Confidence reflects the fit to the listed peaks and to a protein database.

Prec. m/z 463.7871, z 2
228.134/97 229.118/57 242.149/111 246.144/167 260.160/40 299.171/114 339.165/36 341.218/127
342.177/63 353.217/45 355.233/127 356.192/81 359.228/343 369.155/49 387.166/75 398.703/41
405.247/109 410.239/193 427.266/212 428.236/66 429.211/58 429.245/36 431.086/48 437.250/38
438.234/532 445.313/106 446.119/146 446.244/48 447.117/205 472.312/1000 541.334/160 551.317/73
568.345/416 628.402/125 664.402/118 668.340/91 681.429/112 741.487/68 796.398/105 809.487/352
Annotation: 228.13 y2-H2O; 229.12 y2-NH3; 242.15 int(LQ); 246.14 y2; 299.17 b3; 339.17 b4-NH3; 341.22 y3-H2O; 355.23 int(ILQ); 356.19 b4; 359.23 y3; 437.25 b5-H2O; 438.23 b5-NH3; 472.31 y4; 551.32 b6-NH3; 568.35 b6; 628.40 y6; 664.40 b7-NH3; 681.43 b7; 741.49 y7; 809.49 b8
Proposed sequence: NALGVILQV - very strong, 99%
Modified residues: none
Monoisotopic mass: 925.5597 Da
Bonds covered: 7 of 8
Source protein: Superkiller complex protein 2 (SKIC2, Q15477)
Measured neutral mass: 925.560 Da

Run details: Species: Homo sapiens. These peptides were analyzed without prior protease digestion. MS/MS fragmentation: CID.